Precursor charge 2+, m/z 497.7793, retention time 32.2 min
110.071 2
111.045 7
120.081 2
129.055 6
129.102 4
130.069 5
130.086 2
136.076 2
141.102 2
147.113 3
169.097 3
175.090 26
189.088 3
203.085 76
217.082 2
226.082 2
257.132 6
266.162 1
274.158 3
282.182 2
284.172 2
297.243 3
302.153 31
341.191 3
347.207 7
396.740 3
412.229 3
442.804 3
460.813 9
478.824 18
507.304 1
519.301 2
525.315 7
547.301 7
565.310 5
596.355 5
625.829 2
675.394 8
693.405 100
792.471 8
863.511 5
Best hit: MAVPALAGHK, 0.99
Formula: C44H75N13O11S
Calculated monoisotopic mass: 993.5430 Da
Explained intensity: 78%
Bond coverage: 9 of 9
Source protein: Epidermal growth factor-like protein 6 (EGFL6, Q8IUX8)
Position in protein: 434-443
Species: Homo sapiens
Observed mass: 993.544 Da
Fragment ions: 147.113 -> y1; 284.172 -> y2; 341.191 -> y3; 412.229 -> y4; 525.315 -> y5; 596.355 -> y6; 693.405 -> y7; 347.207 -> y7++; 792.471 -> y8; 396.740 -> y8++; 863.511 -> y9; 203.085 -> b2; 302.153 -> b3; 129.102 -> y1-H2O; 130.086 -> y1-NH3; 266.162 -> y2-H2O; 175.090 -> a2; 274.158 -> a3; 141.102 -> int. PA-CO; 169.097 -> int. PA; 282.182 -> int. PAL; 547.301 -> int. PALAGH; 110.071 -> H immonium

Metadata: Source organism: Homo sapiens. Precursors were fragmented using HCD.